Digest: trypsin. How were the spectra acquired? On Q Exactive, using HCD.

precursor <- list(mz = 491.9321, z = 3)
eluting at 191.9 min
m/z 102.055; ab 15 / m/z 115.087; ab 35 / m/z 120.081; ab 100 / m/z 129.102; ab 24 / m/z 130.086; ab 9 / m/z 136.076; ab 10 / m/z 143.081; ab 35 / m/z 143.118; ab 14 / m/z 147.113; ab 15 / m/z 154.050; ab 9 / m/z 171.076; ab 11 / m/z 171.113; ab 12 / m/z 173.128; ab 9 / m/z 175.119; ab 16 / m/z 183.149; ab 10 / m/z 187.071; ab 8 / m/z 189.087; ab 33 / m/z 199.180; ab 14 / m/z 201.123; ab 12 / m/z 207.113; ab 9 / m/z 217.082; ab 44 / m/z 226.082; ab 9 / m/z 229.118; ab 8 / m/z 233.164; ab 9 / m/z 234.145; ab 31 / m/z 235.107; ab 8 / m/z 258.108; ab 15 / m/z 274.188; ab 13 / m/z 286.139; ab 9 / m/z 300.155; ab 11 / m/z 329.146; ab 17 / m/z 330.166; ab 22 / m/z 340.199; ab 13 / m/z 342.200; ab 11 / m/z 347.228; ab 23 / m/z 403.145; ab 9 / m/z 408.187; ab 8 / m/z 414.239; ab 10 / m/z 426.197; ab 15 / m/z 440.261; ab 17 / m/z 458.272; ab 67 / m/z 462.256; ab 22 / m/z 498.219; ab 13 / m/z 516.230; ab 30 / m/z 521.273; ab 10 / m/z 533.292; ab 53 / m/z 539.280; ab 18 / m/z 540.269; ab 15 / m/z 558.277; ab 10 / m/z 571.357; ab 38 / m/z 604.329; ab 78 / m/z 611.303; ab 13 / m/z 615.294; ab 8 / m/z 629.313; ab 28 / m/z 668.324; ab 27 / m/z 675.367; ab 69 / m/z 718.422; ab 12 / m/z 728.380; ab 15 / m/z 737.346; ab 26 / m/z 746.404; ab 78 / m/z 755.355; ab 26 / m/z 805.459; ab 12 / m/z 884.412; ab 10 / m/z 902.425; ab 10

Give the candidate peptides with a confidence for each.
EKIEEVAQAEISK
Est. probability: 95%

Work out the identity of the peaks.
147.113 y1, 234.145 y2, 347.228 y3, 675.367 y6, 746.404 y7, 629.313 b5, 728.380 b6, 129.102 y1-H2O, 130.086 y1-NH3, 414.239 y8-H2O++, 611.303 b5-H2O, 102.055 a1, 300.155 internal EVA, 329.146 internal QAE, 330.166 internal EIS

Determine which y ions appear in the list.
y1, y2, y3, y6 and y7.